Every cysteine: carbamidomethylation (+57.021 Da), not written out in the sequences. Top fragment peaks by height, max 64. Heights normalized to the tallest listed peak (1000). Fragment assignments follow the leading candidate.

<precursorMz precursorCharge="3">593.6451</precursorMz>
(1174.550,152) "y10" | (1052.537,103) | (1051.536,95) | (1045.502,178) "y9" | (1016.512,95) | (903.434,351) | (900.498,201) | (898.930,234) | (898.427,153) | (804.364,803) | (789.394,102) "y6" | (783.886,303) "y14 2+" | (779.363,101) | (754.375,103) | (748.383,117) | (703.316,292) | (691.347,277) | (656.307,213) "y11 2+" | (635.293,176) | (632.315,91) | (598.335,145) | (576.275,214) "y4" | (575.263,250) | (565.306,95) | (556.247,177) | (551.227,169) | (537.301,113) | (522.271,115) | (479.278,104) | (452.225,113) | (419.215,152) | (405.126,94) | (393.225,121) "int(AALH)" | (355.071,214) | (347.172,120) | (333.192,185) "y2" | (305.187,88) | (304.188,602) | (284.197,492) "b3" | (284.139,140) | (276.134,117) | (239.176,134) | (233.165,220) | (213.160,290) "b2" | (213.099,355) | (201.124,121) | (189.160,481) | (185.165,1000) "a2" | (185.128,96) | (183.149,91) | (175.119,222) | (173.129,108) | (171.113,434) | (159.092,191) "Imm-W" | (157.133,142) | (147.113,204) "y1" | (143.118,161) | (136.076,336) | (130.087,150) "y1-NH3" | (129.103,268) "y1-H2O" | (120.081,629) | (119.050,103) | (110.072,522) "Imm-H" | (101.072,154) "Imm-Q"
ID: LVAALHEANANVDQWK (almost certain, 98%)
Mods: none
Calculated monoisotopic mass: 1777.9111 Da
Backbone bonds with an ion: 9 of 15
From protein: Homer scaffold protein 3 (HOMER3, A0A8V1AA25)
Position in protein: 208-223
Organism: Gallus gallus
Observed mass: 1777.913 Da
Order not fixed by the main ion series: L1-V2, A4-L5, A8-A10, N11-V12, D13-Q14

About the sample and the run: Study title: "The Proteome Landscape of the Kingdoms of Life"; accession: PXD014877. The sample: organism: Gallus gallus; fraction: high-pH fraction 7. For digestion, trypsin was used. Fragmentation was carried out by HCD, with Q Exactive as the instrument.